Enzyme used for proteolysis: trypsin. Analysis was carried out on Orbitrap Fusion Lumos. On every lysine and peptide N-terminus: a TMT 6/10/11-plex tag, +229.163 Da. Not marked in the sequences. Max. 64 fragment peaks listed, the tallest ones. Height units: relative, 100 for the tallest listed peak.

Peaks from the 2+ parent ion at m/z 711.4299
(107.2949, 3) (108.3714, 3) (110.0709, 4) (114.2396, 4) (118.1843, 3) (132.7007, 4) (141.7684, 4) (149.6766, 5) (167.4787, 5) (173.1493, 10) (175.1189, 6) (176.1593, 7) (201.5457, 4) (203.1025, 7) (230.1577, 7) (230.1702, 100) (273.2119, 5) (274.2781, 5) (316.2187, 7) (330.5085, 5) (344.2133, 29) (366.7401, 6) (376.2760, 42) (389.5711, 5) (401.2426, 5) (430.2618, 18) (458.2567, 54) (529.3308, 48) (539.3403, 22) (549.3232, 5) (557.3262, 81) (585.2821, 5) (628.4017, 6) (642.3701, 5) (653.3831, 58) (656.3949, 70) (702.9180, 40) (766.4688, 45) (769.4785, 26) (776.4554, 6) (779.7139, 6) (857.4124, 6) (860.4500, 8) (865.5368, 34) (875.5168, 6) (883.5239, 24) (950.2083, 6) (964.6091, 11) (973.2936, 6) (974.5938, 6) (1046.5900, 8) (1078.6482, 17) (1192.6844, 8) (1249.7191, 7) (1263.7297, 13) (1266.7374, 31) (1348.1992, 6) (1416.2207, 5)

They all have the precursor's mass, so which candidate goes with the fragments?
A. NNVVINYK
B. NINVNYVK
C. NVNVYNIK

Selected: A, NNVVINYK. Compare the matched b and y ions: 14 for A, 4 for B and 8 for C.

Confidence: secure
Fragment assignments:
376.2760  y1 +K
539.3403  y2 +Y
653.3831  y3 +N
766.4688  y4 +I
865.5368  y5 +V
964.6091  y6 +V
1078.6482  y7 +N
344.2133  b1 +N
458.2567  b2 +N
557.3262  b3 +V
656.3949  b4 +V
769.4785  b5 +I
883.5239  b6 +N
1046.5900  b7 +Y
316.2187  a1
430.2618  a2
529.3308  a3
628.4017  a4
702.9180  precursor-NH3^2+
230.1702  intact tag